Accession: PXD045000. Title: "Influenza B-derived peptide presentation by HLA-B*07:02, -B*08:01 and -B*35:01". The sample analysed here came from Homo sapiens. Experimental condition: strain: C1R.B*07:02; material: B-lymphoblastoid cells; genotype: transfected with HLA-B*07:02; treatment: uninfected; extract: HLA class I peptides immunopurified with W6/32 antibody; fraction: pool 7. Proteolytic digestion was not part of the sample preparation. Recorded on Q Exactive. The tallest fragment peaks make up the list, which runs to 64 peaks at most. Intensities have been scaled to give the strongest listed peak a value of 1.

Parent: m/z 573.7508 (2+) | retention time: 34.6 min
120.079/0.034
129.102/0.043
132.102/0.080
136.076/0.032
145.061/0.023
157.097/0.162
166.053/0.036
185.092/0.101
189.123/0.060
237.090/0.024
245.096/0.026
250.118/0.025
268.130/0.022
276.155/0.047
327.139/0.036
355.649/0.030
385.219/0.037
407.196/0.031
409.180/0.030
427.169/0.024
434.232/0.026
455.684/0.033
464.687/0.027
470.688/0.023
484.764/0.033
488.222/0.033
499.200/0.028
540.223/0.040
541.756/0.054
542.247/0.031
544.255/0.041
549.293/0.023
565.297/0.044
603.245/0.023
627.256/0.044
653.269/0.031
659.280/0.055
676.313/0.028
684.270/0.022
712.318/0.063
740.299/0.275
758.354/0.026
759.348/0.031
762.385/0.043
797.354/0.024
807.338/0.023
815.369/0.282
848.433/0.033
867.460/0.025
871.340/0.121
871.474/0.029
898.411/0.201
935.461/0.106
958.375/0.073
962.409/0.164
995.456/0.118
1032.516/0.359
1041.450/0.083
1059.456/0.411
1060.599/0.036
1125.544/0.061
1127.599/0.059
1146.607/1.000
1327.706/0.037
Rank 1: SPM(+15.99)GVDHMSGL (confident, 99%)
Chemical formula: C46H75N13O17S2 | Theoretical neutral mass: 1145.4845 Da | Precursor mass error: +2.2 ppm | Explained intensity: 50% | Backbone bonds with an ion: 10 of 10 | Source protein: ELAV-like protein 1 (ELAVL1, Q15717) | Location: 221-231 | Neutral mass: 1145.487 Da | Order not shown by the fragments: none
Peaks accounted for: 132.102 (y1+); 145.061 (internal SG); 157.097 (a2+); 185.092 (b2+); 189.123 (y2+); 245.096 (internal PM(+15.99)); 268.130 (b3-CH4SO+); 276.155 (y3+); 407.196 (y4+); 409.180 (internal GVDH); 427.169 (b8-H2O++); 470.688 (b9-H2O++); 488.222 (b5+); 499.200 (b10-H2O++); 544.255 (y5+); 603.245 (b6+); 653.269 (internal PM(+15.99)GVDH); 659.280 (y6+); 740.299 (b7+); 758.354 (y7+); 797.354 (y8-H2O+); 815.369 (y8+); 871.340 (b8+); 898.411 (y9-CH4SO+); 958.375 (b9+); 962.409 (y9+); 995.456 (y10-CH4SO+); 1041.450 (y10-H2O+); 1059.456 (y10+)